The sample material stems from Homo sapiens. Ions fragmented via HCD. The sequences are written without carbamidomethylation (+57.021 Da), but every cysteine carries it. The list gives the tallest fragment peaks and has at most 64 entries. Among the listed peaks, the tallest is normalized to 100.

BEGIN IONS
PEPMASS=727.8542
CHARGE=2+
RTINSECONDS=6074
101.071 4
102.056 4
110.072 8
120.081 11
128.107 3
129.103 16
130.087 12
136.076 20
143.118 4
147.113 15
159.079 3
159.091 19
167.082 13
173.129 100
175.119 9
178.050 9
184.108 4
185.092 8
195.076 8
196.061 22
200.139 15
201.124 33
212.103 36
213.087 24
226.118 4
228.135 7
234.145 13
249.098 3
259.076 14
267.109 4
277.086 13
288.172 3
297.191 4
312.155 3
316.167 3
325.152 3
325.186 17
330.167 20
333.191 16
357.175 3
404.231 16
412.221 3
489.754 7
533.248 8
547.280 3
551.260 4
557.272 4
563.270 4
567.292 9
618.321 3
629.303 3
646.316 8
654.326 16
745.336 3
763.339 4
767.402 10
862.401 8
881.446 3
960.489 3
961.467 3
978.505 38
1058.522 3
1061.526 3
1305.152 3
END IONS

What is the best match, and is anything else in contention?
SIEM(ox)PNISYAWK 0.99

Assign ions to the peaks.
m/z 102.056: imm. E
m/z 129.103: y1-H2O
m/z 130.087: y1-NH3
m/z 136.076: imm. Y
m/z 147.113: y1
m/z 159.091: imm. W
m/z 173.129: a2
m/z 184.108: internal-PN-CO
m/z 200.139: internal-NI-CO
m/z 201.124: b2
m/z 212.103: internal-PN
m/z 228.135: internal-NI
m/z 259.076: internal-EM(ox)-H2O
m/z 277.086: internal-EM(ox)
m/z 312.155: b3-H2O
m/z 316.167: y2-NH3
m/z 325.186: internal-PNI
m/z 330.167: b3
m/z 333.191: y2
m/z 404.231: y3
m/z 412.221: internal-PNIS
m/z 489.754: y8++
m/z 563.270: y9++
m/z 567.292: y4
m/z 646.316: internal-PNISYA
m/z 654.326: y5
m/z 767.402: y6
m/z 881.446: y7
m/z 960.489: y8-H2O
m/z 961.467: y8-NH3
m/z 978.505: y8
m/z 1058.522: b10-CH4SO

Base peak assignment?
The signal at m/z 173.129 corresponds to a2, namely the first 2 residues (SI), charge 1+, minus CO.

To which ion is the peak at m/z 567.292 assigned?
The peak at m/z 567.292 is assigned to y4, which represents the last 4 residues (YAWK), charge 1+.

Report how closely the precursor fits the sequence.
The calculated m/z comes out at 727.8529, for an error of +1.9 ppm.

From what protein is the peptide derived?
Nucleolar RNA helicase 2 (DDX21, Q9NR30), residues 644 to 655.